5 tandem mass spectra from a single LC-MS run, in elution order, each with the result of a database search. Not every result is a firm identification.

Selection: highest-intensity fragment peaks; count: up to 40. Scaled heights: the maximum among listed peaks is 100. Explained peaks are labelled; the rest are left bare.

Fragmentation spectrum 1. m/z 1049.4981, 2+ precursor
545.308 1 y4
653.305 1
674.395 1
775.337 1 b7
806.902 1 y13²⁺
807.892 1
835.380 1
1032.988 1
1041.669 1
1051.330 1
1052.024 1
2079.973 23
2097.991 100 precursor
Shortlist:
- QIEDTTSDYDKEKLQER (prob. 60%)
Precursor neutral mass: 2096.982 Da

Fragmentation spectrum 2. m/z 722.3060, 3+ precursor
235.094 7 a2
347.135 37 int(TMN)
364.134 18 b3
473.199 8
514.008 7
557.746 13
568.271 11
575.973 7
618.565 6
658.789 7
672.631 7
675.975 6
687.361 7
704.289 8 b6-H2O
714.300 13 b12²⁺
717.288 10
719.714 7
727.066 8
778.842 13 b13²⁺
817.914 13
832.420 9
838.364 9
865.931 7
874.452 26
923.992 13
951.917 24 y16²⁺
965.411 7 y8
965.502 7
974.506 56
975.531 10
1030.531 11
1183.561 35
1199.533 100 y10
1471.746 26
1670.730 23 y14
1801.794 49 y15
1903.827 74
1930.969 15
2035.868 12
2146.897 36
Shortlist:
- MMTMNLEDPHQVEDAM(ox)EK (prob. 90%)
Mods: oxidation on M16 | Molecular formula: C87H141N23O33S4 | Bonds covered: 7 of 17 | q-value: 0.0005 | Precursor neutral mass: 2163.896 Da | Stretches of unproven order: N5-D8, P9-H10, Q11-V12, D14-K18

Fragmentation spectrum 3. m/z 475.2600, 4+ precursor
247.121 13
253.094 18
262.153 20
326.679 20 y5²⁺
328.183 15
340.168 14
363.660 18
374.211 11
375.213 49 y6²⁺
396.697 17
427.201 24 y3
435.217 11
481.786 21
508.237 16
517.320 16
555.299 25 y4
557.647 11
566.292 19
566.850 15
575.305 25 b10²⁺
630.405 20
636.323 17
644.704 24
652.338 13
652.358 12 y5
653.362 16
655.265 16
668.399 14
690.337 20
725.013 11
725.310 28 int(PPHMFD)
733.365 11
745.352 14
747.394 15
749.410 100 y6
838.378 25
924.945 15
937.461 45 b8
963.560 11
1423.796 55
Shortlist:
- VPPHMFDLVIPPKHDR (prob. 90%)
Mods: none | Molecular formula: C88H136N24O21S | Bonds covered: 5 of 15 | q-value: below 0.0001 | Precursor neutral mass: 1897.011 Da | Stretches of unproven order: V1-L8, V9-I10, H14-R16

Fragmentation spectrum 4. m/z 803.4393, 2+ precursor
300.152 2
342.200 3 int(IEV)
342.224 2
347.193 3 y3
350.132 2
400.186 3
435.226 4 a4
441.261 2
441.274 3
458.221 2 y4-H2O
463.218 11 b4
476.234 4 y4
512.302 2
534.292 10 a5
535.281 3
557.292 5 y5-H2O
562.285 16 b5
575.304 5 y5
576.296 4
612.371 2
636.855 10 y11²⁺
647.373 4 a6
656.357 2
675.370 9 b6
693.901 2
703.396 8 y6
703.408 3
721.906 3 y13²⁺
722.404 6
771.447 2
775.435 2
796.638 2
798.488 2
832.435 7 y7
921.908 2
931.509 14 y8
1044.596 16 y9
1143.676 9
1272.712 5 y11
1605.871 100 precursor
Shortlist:
- YGIEVIVEKVEAEK (prob. 99%)
Mods: none | Molecular formula: C73H120N16O24 | Bonds covered: 10 of 13 | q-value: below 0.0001 | Precursor neutral mass: 1604.864 Da | Stretches of unproven order: G2-I3, A12-K14

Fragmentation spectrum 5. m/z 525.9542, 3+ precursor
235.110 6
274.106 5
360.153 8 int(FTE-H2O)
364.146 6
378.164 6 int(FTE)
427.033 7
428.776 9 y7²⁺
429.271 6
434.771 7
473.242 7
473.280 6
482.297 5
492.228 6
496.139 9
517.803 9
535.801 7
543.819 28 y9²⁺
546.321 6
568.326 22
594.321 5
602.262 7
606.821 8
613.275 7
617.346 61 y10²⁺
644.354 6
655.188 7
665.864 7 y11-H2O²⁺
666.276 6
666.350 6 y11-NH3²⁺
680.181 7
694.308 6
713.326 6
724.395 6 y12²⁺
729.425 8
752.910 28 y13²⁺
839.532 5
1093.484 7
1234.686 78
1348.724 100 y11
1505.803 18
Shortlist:
- AGVDFTELEVALRR (prob. 90%)
Mods: none | Molecular formula: C69H114N20O22 | Bonds covered: 6 of 13 | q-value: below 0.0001 | Precursor neutral mass: 1574.841 Da | Stretches of unproven order: T6-E7, L8-R14

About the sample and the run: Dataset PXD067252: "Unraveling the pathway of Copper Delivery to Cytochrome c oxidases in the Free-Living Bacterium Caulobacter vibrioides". The sample material stems from Caulobacter vibrioides NA1000. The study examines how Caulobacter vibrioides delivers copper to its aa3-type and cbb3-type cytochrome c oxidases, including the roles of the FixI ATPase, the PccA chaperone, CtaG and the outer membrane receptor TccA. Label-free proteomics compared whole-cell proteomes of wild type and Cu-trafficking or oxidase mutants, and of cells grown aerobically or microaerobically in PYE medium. Recorded for this sample: strain: NA1000; material: whole cells. The proteins had been digested by trypsin. For these measurements the instrument was timsTOF Pro.